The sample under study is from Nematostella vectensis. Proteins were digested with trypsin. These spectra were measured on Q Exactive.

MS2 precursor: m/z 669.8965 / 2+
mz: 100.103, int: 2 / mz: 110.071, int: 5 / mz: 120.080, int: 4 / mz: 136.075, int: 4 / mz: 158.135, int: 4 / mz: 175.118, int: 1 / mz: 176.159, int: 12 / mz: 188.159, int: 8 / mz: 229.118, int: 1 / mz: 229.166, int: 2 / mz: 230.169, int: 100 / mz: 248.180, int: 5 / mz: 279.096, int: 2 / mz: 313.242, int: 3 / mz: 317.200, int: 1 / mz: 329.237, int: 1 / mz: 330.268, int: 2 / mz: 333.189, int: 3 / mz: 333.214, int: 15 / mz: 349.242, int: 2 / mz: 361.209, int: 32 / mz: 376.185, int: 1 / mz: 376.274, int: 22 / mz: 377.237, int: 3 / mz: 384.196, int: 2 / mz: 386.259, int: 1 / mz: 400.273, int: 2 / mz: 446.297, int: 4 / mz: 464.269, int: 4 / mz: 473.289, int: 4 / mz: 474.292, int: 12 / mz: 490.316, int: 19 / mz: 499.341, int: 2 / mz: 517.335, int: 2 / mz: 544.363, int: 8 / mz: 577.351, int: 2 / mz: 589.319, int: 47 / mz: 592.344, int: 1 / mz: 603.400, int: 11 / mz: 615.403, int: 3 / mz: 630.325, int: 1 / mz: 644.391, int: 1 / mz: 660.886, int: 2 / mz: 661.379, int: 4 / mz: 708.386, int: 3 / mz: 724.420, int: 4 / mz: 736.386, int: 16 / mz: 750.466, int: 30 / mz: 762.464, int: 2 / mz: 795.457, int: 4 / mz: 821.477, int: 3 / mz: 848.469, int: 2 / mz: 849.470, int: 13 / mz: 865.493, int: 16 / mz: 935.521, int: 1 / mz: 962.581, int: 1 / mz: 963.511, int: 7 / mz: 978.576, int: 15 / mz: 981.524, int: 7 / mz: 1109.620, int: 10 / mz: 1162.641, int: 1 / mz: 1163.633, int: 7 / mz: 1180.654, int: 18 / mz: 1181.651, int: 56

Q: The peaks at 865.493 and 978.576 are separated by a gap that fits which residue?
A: The step is 113.083; leucine or isoleucine (L/I) has residue mass 113.084 and matches it.

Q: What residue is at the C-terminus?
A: K = lysine.

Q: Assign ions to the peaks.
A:
m/z 120.080: imm. F
m/z 229.118: int. ID
m/z 230.169: whole tag
m/z 333.214: a1
m/z 361.209: b1
m/z 376.185: int. IDF
m/z 376.274: y1
m/z 446.297: a2
m/z 473.289: y2-NH3
m/z 474.292: b2
m/z 490.316: y2
m/z 589.319: b3
m/z 603.400: y3
m/z 660.886: p-H2O²⁺
m/z 661.379: p-NH3²⁺
m/z 708.386: a4
m/z 736.386: b4
m/z 750.466: y4
m/z 821.477: a5
m/z 848.469: y5-NH3
m/z 849.470: b5
m/z 865.493: y5
m/z 935.521: a6
m/z 963.511: b6
m/z 978.576: y6

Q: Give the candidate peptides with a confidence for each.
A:
#1 (tmt)-MIDFLNK(tmt) [firm]

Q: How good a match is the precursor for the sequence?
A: m/z (calc) = 669.8964; error = +0.1 ppm.

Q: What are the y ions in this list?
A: y1, y2, y3, y4, y5 and y6.